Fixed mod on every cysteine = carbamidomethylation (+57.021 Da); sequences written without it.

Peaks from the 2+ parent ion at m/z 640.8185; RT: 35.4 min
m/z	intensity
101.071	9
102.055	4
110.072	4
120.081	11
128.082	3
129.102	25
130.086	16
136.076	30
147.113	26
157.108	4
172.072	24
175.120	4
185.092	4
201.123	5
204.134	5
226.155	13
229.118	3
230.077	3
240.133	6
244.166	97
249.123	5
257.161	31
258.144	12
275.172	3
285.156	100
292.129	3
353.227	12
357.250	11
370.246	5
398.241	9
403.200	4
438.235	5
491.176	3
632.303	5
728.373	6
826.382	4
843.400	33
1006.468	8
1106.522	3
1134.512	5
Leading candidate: RPVPYDDYQK (near certain)
Mods: none; Elemental formula: C58H85N15O18; Matched intensity: 41%; Protein: CCAAT/enhancer-binding protein homolog 1 (cebp-1, Q18909); Residues: 169-178; Organism: Caenorhabditis elegans; Observed mass: 1279.622 Da
Marked peaks: imm Q 101.071; y1-H2O 129.102; y1-NH3 130.086; imm Y 136.076; y1 147.113; y2-H2O 257.161; y2-NH3 258.144; y2 275.172; b3 353.227; y3 438.235; internal-PYDD 491.176; precursor-NH3^2 632.303; b6 728.373; b7 843.400; b8 1006.468; y9-H2O 1106.522; b9 1134.512

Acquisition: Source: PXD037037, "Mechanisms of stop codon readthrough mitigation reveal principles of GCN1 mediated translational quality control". Species listed for the study: Caenorhabditis elegans and Homo sapiens. Proteolytic enzyme: trypsin. The fragmentation method was HCD, and the measurements were made on Q Exactive HF.